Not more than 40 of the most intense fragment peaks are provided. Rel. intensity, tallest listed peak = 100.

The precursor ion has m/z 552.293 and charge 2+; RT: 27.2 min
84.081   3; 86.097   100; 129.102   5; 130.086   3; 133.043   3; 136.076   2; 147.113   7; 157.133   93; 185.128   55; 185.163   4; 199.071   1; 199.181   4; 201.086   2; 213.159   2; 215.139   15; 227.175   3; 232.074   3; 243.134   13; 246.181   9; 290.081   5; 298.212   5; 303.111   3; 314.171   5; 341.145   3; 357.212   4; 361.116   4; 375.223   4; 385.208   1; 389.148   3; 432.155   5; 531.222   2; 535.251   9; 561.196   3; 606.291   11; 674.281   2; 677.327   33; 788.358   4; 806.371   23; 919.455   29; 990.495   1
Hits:
1. AILEAAC[Carbamidomethyl]EVK	very high
Molecular formula: C47H82N12O16S; Calculated mass: 1102.5692 Da; Cleavages seen: 8 of 9; Measured neutral mass: 1102.571 Da
Ions assigned: y1 (147.113), y2 (246.181), y3 (375.223), y4 (535.251), y5 (606.291), y6 (677.327), y7 (806.371), y8 (919.455), b2 (185.128), b3 (298.212), y1-H2O (129.102), y1-NH3 (130.086), y3-H2O (357.212), y7-H2O (788.358), a2 (157.133), int IL-CO (199.181), int EA (201.086), int LE-CO (215.139), int IL (227.175), int AC[Carbamidomethyl] (232.074), int LE (243.134), int C[Carbamidomethyl]E (290.081), int AAC[Carbamidomethyl] (303.111), int LEA (314.171), int AC[Carbamidomethyl]E (361.116), int LEAA (385.208), int C[Carbamidomethyl]EV (389.148), int EAAC[Carbamidomethyl] (432.155), immonium K-NH3 (84.081), immonium L/I (86.097), immonium C(cam) (133.043)

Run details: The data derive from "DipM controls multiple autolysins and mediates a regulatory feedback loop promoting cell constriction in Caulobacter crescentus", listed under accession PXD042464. The sample under study is from Caulobacter vibrioides. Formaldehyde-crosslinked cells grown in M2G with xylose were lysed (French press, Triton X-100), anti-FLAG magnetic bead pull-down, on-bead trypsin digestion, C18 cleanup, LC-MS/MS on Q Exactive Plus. Sample conditions: strain: NA1000 derivative; material: cells; extract: anti-FLAG co-immunoprecipitation after formaldehyde crosslinking. Digestion: trypsin. Spectra from Q Exactive Plus, fragmentation method HCD.